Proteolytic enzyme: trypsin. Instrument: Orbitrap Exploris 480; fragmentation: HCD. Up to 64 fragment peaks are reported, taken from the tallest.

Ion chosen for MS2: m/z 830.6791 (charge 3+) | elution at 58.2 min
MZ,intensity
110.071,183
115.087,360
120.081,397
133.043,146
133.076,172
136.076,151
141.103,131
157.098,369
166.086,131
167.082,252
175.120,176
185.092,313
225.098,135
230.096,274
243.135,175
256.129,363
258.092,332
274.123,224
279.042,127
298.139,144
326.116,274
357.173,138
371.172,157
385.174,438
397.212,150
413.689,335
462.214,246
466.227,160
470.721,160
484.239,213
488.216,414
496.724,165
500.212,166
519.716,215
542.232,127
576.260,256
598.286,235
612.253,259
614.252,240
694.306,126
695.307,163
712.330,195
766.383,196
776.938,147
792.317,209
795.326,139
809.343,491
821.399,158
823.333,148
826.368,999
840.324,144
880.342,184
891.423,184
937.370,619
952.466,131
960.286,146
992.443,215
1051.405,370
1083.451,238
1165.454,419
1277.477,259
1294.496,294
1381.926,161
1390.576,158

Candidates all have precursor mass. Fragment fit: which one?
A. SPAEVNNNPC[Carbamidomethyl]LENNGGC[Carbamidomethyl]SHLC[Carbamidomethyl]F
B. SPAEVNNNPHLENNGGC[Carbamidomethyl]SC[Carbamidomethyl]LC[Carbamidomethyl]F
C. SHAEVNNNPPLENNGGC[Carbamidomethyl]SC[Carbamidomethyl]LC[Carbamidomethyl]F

Answer: A

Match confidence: 99%
Matched peaks:
  110.071 H immonium
  120.081 F immonium
  133.043 C(cam) immonium
  157.098 a2
  166.086 y1
  167.082 b2-H2O
  185.092 b2
  225.098 int SH
  230.096 int PC[Carbamidomethyl]-CO
  243.135 int LE
  256.129 b3
  258.092 int PC[Carbamidomethyl]
  274.123 int C[Carbamidomethyl]L
  298.139 int PAE
  326.116 y2
  371.172 int PC[Carbamidomethyl]L
  385.174 b4
  466.227 b5-H2O
  484.239 b5
  576.260 y4
  598.286 b6
  694.306 b7-H2O
  695.307 b7-NH3
  712.330 b7
  809.343 b8-NH3
  823.333 y6
  826.368 b8
  880.342 y7
  937.370 y8
  1051.405 y9
  1083.451 b10
  1165.454 y10
  1277.477 y11-NH3
  1294.496 y11